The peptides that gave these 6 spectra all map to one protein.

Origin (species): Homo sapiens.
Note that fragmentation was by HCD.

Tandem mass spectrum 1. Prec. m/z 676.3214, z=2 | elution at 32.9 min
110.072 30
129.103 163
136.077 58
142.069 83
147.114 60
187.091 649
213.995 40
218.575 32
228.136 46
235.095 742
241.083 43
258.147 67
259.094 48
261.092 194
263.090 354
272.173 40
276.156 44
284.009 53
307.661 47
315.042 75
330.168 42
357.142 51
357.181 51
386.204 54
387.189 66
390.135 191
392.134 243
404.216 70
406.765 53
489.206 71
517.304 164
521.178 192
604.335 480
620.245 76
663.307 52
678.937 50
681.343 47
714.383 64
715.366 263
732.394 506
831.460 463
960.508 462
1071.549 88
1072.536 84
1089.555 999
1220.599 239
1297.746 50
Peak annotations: 147.114 y1+ | 276.156 y2+ | 404.216 y3+ | 517.304 y4+ | 604.335 y5+ | 732.394 y6+ | 831.460 y7+ | 960.508 y8+ | 1089.555 y9+ | 1220.599 y10+ | 263.090 b2+ | 392.134 b3+ | 521.178 b4+ | 620.245 b5+ | 129.103 y1-H2O+ | 258.147 y2-H2O+ | 386.204 y3-H2O+ | 387.189 y3-NH3+ | 714.383 y6-H2O+ | 715.366 y6-NH3+ | 1071.549 y9-H2O+ | 1072.536 y9-NH3+ | 235.095 a2+ | 228.136 int VQ | 241.083 int EE-H2O | 259.094 int EE | 261.092 int ME | 357.181 int EVQ | 390.135 int MEE | 489.206 int MEEV
Suggested sequence: MMEEVQSLQEK, probability 0.99

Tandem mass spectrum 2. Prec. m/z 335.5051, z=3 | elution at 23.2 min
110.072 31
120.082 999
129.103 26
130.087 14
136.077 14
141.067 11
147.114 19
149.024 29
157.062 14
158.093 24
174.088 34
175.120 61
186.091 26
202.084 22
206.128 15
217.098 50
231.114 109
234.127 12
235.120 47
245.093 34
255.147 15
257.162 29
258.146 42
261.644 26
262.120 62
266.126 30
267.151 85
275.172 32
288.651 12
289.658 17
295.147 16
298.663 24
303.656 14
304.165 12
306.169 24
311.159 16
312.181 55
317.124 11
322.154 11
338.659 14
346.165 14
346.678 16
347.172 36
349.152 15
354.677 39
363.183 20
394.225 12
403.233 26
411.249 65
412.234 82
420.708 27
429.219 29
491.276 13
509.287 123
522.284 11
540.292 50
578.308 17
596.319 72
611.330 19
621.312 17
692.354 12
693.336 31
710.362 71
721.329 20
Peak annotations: 147.114 y1+ | 275.172 y2+ | 412.234 y3+ | 509.287 y4+ | 255.147 y4++ | 596.319 y5+ | 298.663 y5++ | 710.362 y6+ | 429.219 y7++ | 295.147 b2+ | 129.103 y1-H2O+ | 130.087 y1-NH3+ | 257.162 y2-H2O+ | 258.146 y2-NH3+ | 394.225 y3-H2O+ | 491.276 y4-H2O+ | 578.308 y5-H2O+ | 289.658 y5-H2O++ | 692.354 y6-H2O+ | 693.336 y6-NH3+ | 346.678 y6-H2O++ | 347.172 y6-NH3++ | 420.708 y7-NH3++ | 267.151 a2+ | 174.088 int NS-CO | 202.084 int NS | 234.127 int FN-CO | 235.120 int PH | 262.120 int FN | 266.126 int HQ | 322.154 int SPH | 349.152 int FNS | 110.072 imm H | 120.082 imm F
Suggested sequence: FFNSPHQK, probability 0.99

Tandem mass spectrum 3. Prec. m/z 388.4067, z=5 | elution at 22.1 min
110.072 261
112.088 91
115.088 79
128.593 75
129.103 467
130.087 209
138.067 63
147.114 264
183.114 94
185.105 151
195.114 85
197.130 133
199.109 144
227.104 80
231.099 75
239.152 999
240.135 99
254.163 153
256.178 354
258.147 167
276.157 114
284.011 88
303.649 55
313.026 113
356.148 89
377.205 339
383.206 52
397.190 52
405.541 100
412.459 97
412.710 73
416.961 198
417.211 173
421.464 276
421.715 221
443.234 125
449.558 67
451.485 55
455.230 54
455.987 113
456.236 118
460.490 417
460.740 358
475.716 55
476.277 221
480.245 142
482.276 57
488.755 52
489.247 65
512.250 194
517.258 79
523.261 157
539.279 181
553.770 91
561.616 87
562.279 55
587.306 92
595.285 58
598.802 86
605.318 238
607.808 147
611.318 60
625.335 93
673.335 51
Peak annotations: 147.114 y1+ | 276.157 y2+ | 377.205 y3+ | 476.277 y4+ | 605.318 y5+ | 488.755 y8++ | 539.279 y9++ | 607.808 y10++ | 405.541 y10+++ | 443.234 y11+++ | 561.616 y14+++ | 256.178 b2+ | 128.593 b2++ | 482.276 b4+ | 611.318 b5+ | 129.103 y1-H2O+ | 130.087 y1-NH3+ | 258.147 y2-H2O+ | 587.306 y5-H2O+ | 480.245 y8-NH3++ | 598.802 y10-H2O++ | 239.152 b2-NH3+ | 199.109 int PE-CO | 227.104 int PE | 231.099 int TE | 254.163 int RP | 356.148 int PEE | 383.206 int RPE | 512.250 int RPEE | 110.072 imm H | 112.088 imm R-NH3
Suggested sequence: VRPEEIHTNEKEVTEK, probability 0.99

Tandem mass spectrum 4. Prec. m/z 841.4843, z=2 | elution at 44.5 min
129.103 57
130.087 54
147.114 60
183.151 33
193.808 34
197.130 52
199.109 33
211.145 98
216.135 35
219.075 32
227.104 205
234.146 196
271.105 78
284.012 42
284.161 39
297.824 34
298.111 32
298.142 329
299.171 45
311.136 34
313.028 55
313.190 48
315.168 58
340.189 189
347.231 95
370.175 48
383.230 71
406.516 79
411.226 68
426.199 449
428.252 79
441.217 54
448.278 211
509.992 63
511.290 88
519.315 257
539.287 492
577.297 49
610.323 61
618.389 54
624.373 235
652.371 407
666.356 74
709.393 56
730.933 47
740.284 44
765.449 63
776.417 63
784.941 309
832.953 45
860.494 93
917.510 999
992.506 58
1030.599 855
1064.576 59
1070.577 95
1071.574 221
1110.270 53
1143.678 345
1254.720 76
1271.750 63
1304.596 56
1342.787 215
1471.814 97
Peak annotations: 147.114 y1+ | 234.146 y2+ | 347.231 y3+ | 448.278 y4+ | 519.315 y5+ | 618.389 y6+ | 860.494 y9+ | 917.510 y10+ | 1030.599 y11+ | 1143.678 y12+ | 1271.750 y13+ | 1342.787 y14+ | 1471.814 y15+ | 784.941 y16++ | 211.145 b2+ | 340.189 b3+ | 411.226 b4+ | 539.287 b5+ | 652.371 b6+ | 765.449 b7+ | 1064.576 b11+ | 129.103 y1-H2O+ | 130.087 y1-NH3+ | 216.135 y2-H2O+ | 1254.720 y13-NH3+ | 776.417 y16-NH3++ | 183.151 a2+ | 383.230 a4+ | 511.290 a5+ | 624.373 a6+ | 199.109 int PE-CO | 227.104 int PE | 298.142 int PEA | 299.171 int QVA | 313.190 int AQI | 426.199 int PEAQ
Suggested sequence: IPEAQILGGGQVATLSK, probability 0.99

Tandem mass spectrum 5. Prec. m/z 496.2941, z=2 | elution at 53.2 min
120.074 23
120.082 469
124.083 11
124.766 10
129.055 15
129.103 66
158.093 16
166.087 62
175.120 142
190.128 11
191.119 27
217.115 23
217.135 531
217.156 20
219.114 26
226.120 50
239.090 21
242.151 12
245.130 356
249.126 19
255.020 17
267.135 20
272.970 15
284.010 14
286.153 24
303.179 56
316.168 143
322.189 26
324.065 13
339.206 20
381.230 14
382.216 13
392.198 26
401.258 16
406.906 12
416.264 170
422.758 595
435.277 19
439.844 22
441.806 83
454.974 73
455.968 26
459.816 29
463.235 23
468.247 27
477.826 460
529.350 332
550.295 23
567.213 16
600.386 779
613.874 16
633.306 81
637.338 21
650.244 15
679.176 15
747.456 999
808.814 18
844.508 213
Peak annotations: 175.120 y1+ | 303.179 y2+ | 416.264 y3+ | 529.350 y4+ | 600.386 y5+ | 747.456 y6+ | 844.508 y7+ | 422.758 y7++ | 245.130 b2+ | 392.198 b3+ | 463.235 b4+ | 158.093 y1-NH3+ | 286.153 y2-NH3+ | 217.135 a2+ | 191.119 int FA-CO | 219.114 int FA | 242.151 int LQ | 316.168 int PFA | 120.082 imm F
Suggested sequence: FPFALLQR, probability 0.99

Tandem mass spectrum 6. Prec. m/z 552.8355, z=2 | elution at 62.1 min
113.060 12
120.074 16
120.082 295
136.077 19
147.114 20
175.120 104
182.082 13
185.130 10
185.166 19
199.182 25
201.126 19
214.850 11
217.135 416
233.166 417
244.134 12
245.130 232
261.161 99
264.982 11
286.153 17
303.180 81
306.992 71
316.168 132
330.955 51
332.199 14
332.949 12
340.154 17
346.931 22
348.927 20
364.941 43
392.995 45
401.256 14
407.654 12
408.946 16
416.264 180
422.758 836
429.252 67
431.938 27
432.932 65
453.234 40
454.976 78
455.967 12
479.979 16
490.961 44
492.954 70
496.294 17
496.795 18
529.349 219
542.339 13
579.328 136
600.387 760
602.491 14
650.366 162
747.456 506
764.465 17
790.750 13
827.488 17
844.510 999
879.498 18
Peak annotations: 175.120 y1+ | 303.180 y2+ | 416.264 y3+ | 529.349 y4+ | 600.387 y5+ | 747.456 y6+ | 844.510 y7+ | 422.758 y7++ | 496.294 y8++ | 261.161 b2+ | 286.153 y2-NH3+ | 827.488 y7-NH3+ | 233.166 a2+ | 185.130 int AL | 217.135 int FP-CO | 245.130 int FP | 316.168 int PFA | 332.199 int FAL | 429.252 int PFAL | 542.339 int PFALL | 120.082 imm F | 496.795 y8++ M+1
Suggested sequence: LFPFALLQR, probability 0.99

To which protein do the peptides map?
Myotubularin-related protein 12 (MTMR12, Q9C0I1).

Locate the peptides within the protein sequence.
VRPEEIHTNEKEVTEK (24-39), FFNSPHQK (493-500), IPEAQILGGGQVATLSK (647-663), MMEEVQSLQEK (667-677), LFPFALLQR (705-713), FPFALLQR (706-713).

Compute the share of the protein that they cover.
61 of 747 amino acid residues (8%).